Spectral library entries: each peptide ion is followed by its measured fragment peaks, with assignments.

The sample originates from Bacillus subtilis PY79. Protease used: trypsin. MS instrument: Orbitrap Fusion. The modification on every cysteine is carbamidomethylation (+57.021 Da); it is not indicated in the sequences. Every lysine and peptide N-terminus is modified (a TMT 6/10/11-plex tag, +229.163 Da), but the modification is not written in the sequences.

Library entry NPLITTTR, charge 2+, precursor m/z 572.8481
110.071 <5>
159.133 <1>
175.119 <10> y1
176.160 <5>
183.149 <3>
185.092 <1>
188.160 <5>
211.144 <5>
230.170 <31> intact tag
247.197 <1>
248.181 <9>
259.140 <3> y2-NH3
259.264 <100>
263.681 <3>
276.167 <2> y2
315.177 <3>
315.261 <2>
316.219 <9> a1
324.229 <2> int(PLI)
325.188 <1>
331.218 <2>
344.214 <21> b1
360.188 <1> y3-NH3
376.277 <6>
377.215 <1> y3
407.266 <1>
425.277 <1> int(PLIT)
429.283 <1>
441.267 <3> b2
444.303 <3>
461.237 <2> y4-NH3
461.329 <1>
478.263 <3> y4
526.357 <4> a3
544.367 <7>
554.351 <17> b3
558.370 <2>
567.030 <1>
591.348 <4> y5
639.441 <1> a4
667.436 <9> b4
704.432 <3> y6
750.474 <2> b5-H2O
757.459 <3>
768.484 <4> b5
771.480 <1>
772.530 <1>
783.474 <1> y7-H2O
784.460 <3> y7-NH3
801.485 <24> y7
851.520 <2> b6-H2O
898.505 <2>
915.528 <6>
929.658 <3>
942.537 <4>
969.545 <6>
986.560 <37>
1100.665 <7>
1126.665 <4>
1144.691 <52> prec
1493.889 <3>
1514.964 <5>
1540.949 <4>
1557.969 <1>
Match confidence: 0.99